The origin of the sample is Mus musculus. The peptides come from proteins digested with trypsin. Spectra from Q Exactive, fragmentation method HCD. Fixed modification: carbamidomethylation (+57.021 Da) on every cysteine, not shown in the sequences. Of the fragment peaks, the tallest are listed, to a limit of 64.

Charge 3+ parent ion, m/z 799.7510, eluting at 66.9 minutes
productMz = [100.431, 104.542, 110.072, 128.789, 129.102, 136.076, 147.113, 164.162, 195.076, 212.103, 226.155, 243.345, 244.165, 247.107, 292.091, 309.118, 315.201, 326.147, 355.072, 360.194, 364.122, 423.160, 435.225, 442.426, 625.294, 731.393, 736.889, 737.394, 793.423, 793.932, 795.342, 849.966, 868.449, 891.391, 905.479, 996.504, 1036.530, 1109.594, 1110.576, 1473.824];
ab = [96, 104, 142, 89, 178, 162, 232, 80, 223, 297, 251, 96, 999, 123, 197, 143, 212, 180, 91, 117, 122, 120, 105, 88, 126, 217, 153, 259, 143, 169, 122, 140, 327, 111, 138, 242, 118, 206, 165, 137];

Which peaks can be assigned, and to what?
147.113 y1 | 244.165 y2 | 315.201 y3 | 731.393 y7 | 868.449 y8 | 996.504 y9 | 1109.594 y10 | 736.889 y13(2+) | 793.423 y14(2+) | 849.966 y15(2+) | 1036.530 y18(2+) | 212.103 b2 | 326.147 b3 | 129.102 y1-18 | 226.155 y2-18 | 905.479 y16-17(2+) | 195.076 b2-17 | 309.118 b3-17 | 423.160 b4-17 | 795.342 b7-17 | 110.072 immonium H | 136.076 immonium Y | 737.394 y13(2+) isotope

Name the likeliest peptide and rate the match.
NPNNMQILYTVLQHSSELAPK
Confidence in the match: very likely

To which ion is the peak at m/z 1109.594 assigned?
You are looking at y10 at m/z 1109.594, which corresponds to the last 10 residues (LQHSSELAPK), charge 1+.

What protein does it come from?
Integrator complex subunit 1 (Ints1, Q6P4S8), residues 457 to 477.